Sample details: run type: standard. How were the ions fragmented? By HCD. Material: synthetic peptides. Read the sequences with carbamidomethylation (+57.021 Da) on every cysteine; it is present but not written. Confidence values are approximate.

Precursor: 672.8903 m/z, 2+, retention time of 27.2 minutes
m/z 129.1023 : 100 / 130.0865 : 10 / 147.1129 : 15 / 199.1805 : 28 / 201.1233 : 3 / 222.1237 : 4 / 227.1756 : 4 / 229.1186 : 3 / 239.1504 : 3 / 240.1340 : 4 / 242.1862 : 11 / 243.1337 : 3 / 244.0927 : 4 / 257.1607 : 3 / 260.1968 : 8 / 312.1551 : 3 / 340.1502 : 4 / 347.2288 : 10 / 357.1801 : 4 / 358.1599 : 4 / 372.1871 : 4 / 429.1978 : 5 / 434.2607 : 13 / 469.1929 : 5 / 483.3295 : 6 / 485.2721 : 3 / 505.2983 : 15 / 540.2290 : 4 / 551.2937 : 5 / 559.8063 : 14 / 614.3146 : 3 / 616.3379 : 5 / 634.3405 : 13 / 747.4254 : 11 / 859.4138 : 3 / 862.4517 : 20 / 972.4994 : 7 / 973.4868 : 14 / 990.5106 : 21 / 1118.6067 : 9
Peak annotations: 129.1023 is y1-H2O | 130.0865 is y1-NH3 | 147.1129 is y1 | 199.1805 is a2 | 201.1233 is internal-SL | 227.1756 is b2 | 229.1186 is internal-DI | 242.1862 is y2-H2O | 243.1337 is internal-IE | 244.0927 is internal-QD | 257.1607 is internal-KQ | 260.1968 is y2 | 340.1502 is internal-DIE-H2O | 347.2288 is y3 | 358.1599 is internal-DIE | 372.1871 is internal-KQD | 429.1978 is internal-DIEA | 434.2607 is y4 | 483.3295 is b4 | 485.2721 is internal-LKQD | 505.2983 is y5 | 551.2937 is y10-NH3 2+ | 559.8063 is y10 2+ | 634.3405 is y6 | 747.4254 is y7 | 862.4517 is y8 | 972.4994 is y9-H2O | 973.4868 is y9-NH3 | 990.5106 is y9 | 1118.6067 is y10
Peptide: LLKQDIEASSLK
Reliability: confident, 99%
Modifications: none | Molecular formula: C59H105N15O20 | Calculated monoisotopic mass: 1343.7660 Da | Intensity explained: 91% | Neutral mass: 1343.766 Da | Stretches of unproven order: none